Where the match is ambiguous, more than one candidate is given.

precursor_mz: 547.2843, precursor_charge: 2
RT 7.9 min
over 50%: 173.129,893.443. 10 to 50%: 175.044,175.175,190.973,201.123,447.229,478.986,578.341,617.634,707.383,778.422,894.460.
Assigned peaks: 578.341 [y_5] | 707.383 [y_6] | 778.422 [y_7] | 893.443 [y_8] | 447.229 [y_8^2] | 201.123 [b_2] | 173.129 [a_2]
Best candidate: TVDAEGKFAR, probability 0.90
Mods: none | Error: -2.1 ppm | Matched intensity: 75% | Backbone bonds with an ion: 4 of 9 | Protein match: Elongation factor G (fusA, A0A4P9C8N5) | Position in protein: 488-497

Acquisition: Sample origin: Eubacterium maltosivorans. Experimental condition: material: cells; medium: basal medium with 2.5 g/L peptone and 2.5 g/L yeast extract; treatment: carnitine; dose: 20 mM; time: late exponential phase. The digestion used trypsin. Instrument: Orbitrap Exploris 480 (fragmentation by HCD).